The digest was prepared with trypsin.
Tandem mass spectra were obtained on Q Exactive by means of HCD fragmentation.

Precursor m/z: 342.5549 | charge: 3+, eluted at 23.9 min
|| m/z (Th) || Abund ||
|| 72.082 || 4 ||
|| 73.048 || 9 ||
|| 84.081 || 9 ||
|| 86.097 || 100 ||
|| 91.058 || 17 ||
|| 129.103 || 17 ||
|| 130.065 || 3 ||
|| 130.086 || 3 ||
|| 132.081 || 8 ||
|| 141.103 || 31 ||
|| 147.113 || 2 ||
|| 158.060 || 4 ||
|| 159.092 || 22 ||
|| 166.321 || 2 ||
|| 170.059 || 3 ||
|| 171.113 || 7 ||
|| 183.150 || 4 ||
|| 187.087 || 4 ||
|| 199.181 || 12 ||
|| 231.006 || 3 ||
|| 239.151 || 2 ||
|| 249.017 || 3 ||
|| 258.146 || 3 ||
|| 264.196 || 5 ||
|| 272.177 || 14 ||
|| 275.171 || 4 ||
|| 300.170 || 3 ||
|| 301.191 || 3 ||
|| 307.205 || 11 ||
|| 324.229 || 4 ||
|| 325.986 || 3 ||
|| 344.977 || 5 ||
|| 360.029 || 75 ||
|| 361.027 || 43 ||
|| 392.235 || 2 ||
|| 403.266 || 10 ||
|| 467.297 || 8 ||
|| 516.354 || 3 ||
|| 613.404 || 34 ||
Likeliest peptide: LLWPIKQK, probability 0.99
Modifications: none
Elemental formula: C51H84N12O10
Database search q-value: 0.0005
Residues the ladder does not order: L1-W3
Peak identities:
86.097 Imm-L/I
613.404 y5
159.092 Imm-W
129.103 y1-H2O
272.177 internal LW-CO
199.181 a2
307.205 y5²⁺
403.266 y3
84.081 Imm-K-NH3
467.297 internal PIKQ
275.171 y2
516.354 y4
258.146 y2-NH3
300.170 internal LW
130.086 y1-NH3
147.113 y1